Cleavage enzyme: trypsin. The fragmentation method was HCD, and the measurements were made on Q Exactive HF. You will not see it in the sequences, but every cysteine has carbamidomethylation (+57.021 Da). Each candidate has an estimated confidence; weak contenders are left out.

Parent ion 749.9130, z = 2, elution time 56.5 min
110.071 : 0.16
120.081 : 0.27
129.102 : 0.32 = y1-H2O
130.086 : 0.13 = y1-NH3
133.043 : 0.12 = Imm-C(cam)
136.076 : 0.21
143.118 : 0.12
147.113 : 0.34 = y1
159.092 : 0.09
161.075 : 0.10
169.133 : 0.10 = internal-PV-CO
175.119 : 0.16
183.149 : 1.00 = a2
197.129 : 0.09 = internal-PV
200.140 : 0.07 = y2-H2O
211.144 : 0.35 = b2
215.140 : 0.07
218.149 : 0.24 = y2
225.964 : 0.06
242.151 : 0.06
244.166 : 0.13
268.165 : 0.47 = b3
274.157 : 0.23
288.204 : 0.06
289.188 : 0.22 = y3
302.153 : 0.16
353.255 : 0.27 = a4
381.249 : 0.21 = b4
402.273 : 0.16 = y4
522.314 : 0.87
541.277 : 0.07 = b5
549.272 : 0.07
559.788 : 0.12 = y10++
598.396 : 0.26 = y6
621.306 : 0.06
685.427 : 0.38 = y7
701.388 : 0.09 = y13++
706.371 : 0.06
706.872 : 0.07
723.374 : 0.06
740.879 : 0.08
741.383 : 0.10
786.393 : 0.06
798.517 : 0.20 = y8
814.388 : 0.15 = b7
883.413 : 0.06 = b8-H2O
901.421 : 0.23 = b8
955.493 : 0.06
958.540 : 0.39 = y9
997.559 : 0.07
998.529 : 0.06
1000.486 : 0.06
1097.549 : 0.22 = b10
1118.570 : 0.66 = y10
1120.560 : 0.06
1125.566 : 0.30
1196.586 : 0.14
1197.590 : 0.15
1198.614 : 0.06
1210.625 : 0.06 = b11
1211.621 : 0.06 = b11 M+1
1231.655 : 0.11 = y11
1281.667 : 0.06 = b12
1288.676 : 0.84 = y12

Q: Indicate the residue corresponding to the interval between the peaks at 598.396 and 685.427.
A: The match is serine (S): gap 87.031, residue mass 87.032.

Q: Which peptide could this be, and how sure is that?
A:
1) PIGLCCISPVLAAK: near certain

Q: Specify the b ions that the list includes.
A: b2, b3, b4, b5, b7, b8, b10, b11 and b12.

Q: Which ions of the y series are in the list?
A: y1, y2, y3, y4, y6, y7, y8, y9, y10, y11, y12 and y13.

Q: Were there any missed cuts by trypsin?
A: No missed cleavages.

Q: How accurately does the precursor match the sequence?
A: The computed m/z is 749.9096; the error is therefore +4.5 ppm.